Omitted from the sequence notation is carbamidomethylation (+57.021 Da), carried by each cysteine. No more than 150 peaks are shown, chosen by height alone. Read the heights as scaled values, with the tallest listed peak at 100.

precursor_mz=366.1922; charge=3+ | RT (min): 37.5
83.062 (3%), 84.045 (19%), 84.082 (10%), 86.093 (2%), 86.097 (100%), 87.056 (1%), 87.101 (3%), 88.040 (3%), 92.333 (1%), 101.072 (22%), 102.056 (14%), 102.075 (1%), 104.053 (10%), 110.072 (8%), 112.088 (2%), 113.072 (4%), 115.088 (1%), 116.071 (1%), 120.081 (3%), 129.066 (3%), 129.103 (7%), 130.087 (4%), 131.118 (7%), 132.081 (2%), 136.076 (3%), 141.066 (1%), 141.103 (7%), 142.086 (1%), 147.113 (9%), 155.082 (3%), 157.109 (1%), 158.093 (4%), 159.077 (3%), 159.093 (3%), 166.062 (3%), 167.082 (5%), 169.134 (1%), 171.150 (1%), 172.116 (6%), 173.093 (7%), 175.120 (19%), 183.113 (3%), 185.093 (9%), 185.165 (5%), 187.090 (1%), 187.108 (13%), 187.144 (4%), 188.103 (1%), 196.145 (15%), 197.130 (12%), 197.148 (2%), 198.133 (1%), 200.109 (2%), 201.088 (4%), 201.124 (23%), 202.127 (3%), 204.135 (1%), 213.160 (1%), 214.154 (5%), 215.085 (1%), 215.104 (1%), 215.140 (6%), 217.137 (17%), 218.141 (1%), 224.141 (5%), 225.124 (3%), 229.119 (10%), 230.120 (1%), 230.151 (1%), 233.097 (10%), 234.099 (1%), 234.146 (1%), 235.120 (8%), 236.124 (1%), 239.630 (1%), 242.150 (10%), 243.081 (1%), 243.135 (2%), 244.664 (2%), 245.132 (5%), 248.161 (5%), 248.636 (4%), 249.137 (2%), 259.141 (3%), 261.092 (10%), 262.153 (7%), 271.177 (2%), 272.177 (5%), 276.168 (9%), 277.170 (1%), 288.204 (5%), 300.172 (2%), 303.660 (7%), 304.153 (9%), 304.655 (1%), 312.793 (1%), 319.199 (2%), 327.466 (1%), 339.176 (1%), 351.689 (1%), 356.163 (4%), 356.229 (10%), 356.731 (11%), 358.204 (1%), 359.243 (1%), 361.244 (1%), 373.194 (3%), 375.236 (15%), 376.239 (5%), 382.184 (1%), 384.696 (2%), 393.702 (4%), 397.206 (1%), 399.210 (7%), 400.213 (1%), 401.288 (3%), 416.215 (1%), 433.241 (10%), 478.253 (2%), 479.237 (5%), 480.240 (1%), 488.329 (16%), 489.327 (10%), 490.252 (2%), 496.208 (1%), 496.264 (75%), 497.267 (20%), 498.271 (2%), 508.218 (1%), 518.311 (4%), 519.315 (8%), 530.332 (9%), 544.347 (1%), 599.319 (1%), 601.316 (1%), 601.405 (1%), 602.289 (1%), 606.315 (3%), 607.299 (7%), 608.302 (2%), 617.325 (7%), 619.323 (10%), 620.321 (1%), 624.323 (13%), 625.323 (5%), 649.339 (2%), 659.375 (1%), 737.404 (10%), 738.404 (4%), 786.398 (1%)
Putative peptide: VEMLQPHSR
Certainty: 0.99
Formula: C46H77N15O14S
Explained intensity: 56%
Species: Mus musculus
Peak assignments: 175.120 = y1; 262.153 = y2; 399.210 = y3; 200.109 = y3²⁺; 496.264 = y4; 248.636 = y4²⁺; 624.323 = y5; 737.404 = y6; 229.119 = b2; 157.109 = y1-H2O; 158.093 = y1-NH3; 382.184 = y3-NH3; 478.253 = y4-H2O; 479.237 = y4-NH3; 239.630 = y4-H2O²⁺; 606.315 = y5-H2O; 607.299 = y5-NH3; 303.660 = y5-H2O²⁺; 304.153 = y5-NH3²⁺; 201.124 = a2; 214.154 = internal LQ-CO; 217.137 = internal ML-CO; 233.097 = internal EM-CO; 235.120 = internal PH; 242.150 = internal LQ; 243.081 = internal EM-H2O; 245.132 = internal ML; 261.092 = internal EM; 373.194 = internal MLQ; 84.045 = Imm-E-H2O; 86.097 = Imm-L/I; 101.072 = Imm-Q; 102.056 = Imm-E; 104.053 = Imm-M; 110.072 = Imm-H; 112.088 = Imm-R-NH3; 87.101 = Imm-L/I 13C; 102.075 = Imm-Q 13C; 202.127 = a2 13C; 218.141 = internal ML-CO 13C; 230.120 = b2 13C; 234.099 = internal EM-CO 13C; 236.124 = internal PH 13C; 249.137 = y4²⁺ 13C; 304.655 = y5-NH3²⁺ 13C; 400.213 = y3 13C; 480.240 = y4-NH3 13C; 497.267 = y4 13C; 498.271 = y4 13C2; 608.302 = y5-NH3 13C; 625.323 = y5 13C; 738.404 = y6 13C

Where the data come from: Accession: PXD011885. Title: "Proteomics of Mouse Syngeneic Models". Species: Mus musculus. The sample: strain: EL4; tumor type: T cell lymphoma; extract: membrane-enriched fraction. The peptides result from digestion with trypsin. Acquisition: HCD on Q Exactive.